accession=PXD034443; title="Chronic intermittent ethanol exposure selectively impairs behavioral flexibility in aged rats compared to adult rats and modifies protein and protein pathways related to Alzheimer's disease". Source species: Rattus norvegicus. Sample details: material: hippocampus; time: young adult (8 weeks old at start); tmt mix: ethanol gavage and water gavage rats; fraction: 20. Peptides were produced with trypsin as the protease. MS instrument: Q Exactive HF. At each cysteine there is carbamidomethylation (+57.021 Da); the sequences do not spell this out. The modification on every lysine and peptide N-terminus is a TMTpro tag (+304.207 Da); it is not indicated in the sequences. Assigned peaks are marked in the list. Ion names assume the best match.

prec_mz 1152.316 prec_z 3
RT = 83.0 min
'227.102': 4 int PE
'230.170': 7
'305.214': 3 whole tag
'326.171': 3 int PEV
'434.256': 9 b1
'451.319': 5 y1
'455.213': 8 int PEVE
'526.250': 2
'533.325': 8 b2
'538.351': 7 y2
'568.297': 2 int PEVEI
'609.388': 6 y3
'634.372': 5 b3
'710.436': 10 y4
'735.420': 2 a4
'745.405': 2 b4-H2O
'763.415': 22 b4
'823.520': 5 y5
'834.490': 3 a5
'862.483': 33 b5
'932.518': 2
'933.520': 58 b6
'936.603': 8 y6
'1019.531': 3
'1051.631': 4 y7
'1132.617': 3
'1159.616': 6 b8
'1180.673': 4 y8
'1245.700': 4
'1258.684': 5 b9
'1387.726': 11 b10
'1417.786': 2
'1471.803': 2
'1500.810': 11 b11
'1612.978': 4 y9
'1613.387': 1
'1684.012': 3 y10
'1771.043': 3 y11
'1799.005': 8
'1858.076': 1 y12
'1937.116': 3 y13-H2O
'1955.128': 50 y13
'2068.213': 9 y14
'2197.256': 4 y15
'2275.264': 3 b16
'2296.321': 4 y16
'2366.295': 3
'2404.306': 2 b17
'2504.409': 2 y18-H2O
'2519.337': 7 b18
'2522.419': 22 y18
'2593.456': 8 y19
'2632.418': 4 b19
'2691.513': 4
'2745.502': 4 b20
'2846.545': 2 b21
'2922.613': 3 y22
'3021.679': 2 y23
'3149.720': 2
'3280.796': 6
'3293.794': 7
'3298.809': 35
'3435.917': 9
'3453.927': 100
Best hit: EVTEVAPEVEIPSSAKEDLLTASK - confident
Modifications: only the fixed ones | Calculated monoisotopic mass: 3453.9276 Da | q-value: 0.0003 | Protein: Microtubule-associated protein (Map2, A0A8I6GHK9) | Protein's organism: Rattus norvegicus | Neutral mass: 3453.926 Da | Residues the ladder does not order: P7-E8